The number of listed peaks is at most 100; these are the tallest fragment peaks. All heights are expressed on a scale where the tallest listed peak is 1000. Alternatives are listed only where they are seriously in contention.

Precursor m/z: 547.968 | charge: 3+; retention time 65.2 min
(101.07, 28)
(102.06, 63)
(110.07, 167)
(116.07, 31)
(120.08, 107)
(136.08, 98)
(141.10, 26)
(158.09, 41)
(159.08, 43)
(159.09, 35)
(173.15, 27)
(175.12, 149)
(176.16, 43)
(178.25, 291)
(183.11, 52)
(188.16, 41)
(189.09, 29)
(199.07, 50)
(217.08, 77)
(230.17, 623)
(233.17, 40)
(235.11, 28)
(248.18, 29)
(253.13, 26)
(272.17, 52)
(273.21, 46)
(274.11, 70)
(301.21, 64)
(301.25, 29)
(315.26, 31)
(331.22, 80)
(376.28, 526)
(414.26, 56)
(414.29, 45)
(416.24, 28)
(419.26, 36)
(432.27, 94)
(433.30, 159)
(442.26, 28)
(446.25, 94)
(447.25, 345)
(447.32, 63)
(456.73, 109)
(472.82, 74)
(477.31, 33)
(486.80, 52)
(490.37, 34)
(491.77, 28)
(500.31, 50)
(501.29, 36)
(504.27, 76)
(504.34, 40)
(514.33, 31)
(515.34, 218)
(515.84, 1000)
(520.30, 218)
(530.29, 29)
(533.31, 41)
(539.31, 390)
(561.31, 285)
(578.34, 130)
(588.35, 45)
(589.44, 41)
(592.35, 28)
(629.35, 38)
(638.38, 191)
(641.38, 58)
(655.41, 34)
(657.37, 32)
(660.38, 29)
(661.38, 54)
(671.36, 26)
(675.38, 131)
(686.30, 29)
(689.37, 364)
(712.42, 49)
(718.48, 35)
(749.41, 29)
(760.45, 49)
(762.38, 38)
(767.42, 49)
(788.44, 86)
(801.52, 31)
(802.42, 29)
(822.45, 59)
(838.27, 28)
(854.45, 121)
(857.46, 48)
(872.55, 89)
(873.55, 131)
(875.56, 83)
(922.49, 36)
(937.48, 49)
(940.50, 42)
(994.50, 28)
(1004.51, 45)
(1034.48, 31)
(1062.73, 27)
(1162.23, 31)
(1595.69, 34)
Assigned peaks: 376.28: y1 +K(tmt), 539.31: y2 +M(diox), 638.38: y3 +V, 767.42: y4 +E, 854.45: y5 +S, 331.22: b1 +(tmt)-T, 432.27: b2 +T, 561.31: b3 +E, 689.37: b4 +Q, 788.44: b5 +V, 1004.51: b7 +SE, 749.41: y4-H2O, 414.26: b2-H2O, 671.36: b4-H2O, 857.46: b6-H2O, 533.31: a3, 661.38: a4, 760.45: a5, 101.07: imm(Q), 102.06: imm(E), 230.17: whole tag
What it could be:
- (tmt)-TTEQVSEVM(diox)K(tmt)	probable
PTMs: a TMT 6/10/11-plex tag on the N-terminus, dioxidation on M9 and a TMT 6/10/11-plex tag on K10
Formula: C63[13C]8H122N14[15N]2O25S
Share of listed intensity explained: 35%
Bond coverage: 9 of 9
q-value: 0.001
Species: Desulfitobacterium hafniense
Measured neutral mass: 1640.882 Da
Residues the ladder does not order: none

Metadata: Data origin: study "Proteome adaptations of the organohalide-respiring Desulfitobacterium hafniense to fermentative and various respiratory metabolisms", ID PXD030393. The sample material stems from Desulfitobacterium hafniense DCB-2. Sample details: strain: DCB-2; material: cells; extract: OFF-Gel peptide fraction; fraction: 02. The sample was digested using trypsin. The mass spectrometer used was Orbitrap Fusion Lumos, with HCD as the fragmentation method.